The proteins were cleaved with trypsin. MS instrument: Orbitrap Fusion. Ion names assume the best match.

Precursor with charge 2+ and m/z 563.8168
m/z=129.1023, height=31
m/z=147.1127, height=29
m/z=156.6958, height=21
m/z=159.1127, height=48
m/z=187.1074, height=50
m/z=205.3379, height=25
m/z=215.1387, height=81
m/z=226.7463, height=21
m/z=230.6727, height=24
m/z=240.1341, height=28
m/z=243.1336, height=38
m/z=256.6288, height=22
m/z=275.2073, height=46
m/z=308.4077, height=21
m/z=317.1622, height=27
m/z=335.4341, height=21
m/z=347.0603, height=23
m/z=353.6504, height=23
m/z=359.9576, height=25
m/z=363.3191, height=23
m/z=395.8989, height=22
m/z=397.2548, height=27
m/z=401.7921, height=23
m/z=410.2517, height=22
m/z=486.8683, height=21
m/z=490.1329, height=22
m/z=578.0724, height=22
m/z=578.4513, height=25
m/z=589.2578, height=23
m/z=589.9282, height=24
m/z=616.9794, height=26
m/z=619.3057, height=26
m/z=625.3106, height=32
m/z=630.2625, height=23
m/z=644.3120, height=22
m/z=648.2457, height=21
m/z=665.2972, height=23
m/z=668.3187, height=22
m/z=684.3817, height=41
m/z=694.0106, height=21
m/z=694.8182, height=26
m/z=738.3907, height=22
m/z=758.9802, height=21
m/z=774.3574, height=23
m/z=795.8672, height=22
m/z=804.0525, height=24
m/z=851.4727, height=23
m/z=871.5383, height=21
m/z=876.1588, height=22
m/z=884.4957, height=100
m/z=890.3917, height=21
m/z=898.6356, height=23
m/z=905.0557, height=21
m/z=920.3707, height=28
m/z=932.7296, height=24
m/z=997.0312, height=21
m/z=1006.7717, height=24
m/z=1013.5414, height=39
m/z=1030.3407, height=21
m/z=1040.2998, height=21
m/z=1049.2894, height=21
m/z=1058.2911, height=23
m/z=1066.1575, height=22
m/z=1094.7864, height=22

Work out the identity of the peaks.
147.1127 y1, 397.2548 y3, 684.3817 y5, 884.4957 y7, 1013.5414 y8, 243.1336 b2, 129.1023 y1-H2O, 215.1387 a2

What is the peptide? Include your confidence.
IESITWHLK
Confidence: 99%

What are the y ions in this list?
y1, y3, y5, y7 and y8.

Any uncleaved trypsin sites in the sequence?
None.

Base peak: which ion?
m/z 884.4957, ion y7, the last 7 residues (SITWHLK), charge 1+.

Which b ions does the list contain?
b2.